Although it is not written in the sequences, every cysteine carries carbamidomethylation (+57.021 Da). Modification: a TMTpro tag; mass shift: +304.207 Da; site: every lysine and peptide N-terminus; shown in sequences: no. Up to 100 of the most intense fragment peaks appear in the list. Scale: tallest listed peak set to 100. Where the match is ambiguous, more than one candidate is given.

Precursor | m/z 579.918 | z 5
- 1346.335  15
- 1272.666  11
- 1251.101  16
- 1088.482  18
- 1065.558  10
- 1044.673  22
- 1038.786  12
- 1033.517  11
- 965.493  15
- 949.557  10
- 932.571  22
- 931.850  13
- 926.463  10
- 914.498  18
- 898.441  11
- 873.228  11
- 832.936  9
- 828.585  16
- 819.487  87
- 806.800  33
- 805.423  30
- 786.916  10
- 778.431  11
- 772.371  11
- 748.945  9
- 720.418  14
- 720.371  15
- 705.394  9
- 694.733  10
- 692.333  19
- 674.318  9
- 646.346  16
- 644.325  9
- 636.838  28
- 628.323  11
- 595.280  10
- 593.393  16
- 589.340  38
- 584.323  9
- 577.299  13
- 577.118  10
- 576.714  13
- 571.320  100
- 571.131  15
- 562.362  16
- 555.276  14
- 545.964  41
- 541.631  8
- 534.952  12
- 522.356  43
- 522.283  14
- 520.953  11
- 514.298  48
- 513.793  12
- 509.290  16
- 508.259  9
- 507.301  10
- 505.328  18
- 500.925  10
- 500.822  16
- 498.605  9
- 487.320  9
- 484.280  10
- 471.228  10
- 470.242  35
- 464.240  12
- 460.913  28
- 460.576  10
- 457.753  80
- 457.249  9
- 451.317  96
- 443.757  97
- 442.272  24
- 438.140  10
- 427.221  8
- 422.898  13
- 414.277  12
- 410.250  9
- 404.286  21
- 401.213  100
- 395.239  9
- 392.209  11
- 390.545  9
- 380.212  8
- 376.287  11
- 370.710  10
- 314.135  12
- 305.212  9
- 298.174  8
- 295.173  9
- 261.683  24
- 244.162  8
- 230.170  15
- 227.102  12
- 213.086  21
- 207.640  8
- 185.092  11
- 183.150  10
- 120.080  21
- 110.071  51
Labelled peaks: 451.317 = y1, 522.356 = y2, 261.683 = y2++, 593.393 = y3, 819.487 = y5, 410.250 = y5++, 932.571 = y6, 720.418 = y10++, 442.272 = b1, 589.340 = b2, 295.173 = b2++, 401.213 = b4++, 914.498 = b5, 457.753 = b5++, 514.298 = b6++, 571.320 = b7++, 1272.666 = b8, 636.838 = b8++, 505.328 = y2-NH3, 392.209 = b4-H2O++, 628.323 = b8-NH3++, 720.371 = b10-NH3++, 414.277 = a1, 185.092 = int(PS), 213.086 = int(PD), 227.102 = int(PE), 314.135 = int(PSE), 427.221 = int(PSEL), 555.276 = int(PSELQ), 692.333 = int(PSELQH), 110.071 = immonium H, 120.080 = immonium F, 305.212 = tag ion
Call: HFPDILNMPSELQHLPEAAK [very high, 99%]
Formula: C119[13C]14H209N29[15N]4O36S
Calculated mass: 2894.5610 Da
Backbone bonds with an ion: 13 of 19
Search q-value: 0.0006
Taxon: Homo sapiens
Neutral mass: 2894.554 Da

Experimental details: This sample is of Homo sapiens origin. The sample: run type: fraction series; material: spinal cord tissue; extract: high-pH reversed-phase peptide fraction; fraction: 06. Proteolysis: trypsin. Spectra were acquired by HCD fragmentation; the instrument was Orbitrap Astral.